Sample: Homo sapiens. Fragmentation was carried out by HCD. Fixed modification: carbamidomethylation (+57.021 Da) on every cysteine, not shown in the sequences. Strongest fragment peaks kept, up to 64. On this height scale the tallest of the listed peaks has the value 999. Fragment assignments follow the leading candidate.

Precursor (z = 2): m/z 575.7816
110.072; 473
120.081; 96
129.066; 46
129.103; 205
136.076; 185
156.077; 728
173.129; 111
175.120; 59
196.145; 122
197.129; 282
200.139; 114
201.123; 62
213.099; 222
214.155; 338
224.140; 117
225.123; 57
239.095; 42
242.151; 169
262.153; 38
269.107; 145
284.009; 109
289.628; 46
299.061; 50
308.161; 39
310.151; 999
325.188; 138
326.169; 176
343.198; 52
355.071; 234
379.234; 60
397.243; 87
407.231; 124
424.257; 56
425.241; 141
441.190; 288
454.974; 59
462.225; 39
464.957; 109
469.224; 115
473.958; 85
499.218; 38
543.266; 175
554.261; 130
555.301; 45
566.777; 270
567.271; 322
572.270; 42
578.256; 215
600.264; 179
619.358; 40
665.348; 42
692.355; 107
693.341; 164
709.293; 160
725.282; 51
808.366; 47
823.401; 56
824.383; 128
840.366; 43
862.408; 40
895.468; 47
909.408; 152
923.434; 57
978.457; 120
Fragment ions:
156.077: y1 +H
213.099: y2 +G
310.151: y3 +P
441.190: y4 +M
578.256: y5 +H
289.628: y5^2+
709.293: y6 +M
808.366: y7 +V
909.408: y8 +T
242.151: b2 +QL
343.198: b3 +T
224.140: b2-H2O
225.123: b2-NH3
325.188: b3-H2O
326.169: b3-NH3
424.257: b4-H2O
425.241: b4-NH3
555.301: b5-H2O
692.355: b6-H2O
693.341: b6-NH3
823.401: b7-H2O
824.383: b7-NH3
978.457: b9-NH3
214.155: a2
566.777: parent-H2O^2+
567.271: parent-NH3^2+
173.129: int(TV-CO)
201.123: int(TV)
269.107: int(MH)
469.224: int(TVMH)
499.218: int(VMHM)
110.072: imm(H)
ID: QLTVMHMPGH (confidence 99%)
Precursor mass error: +5.5 ppm
Bond coverage: 8 of 9
Organism: Homo sapiens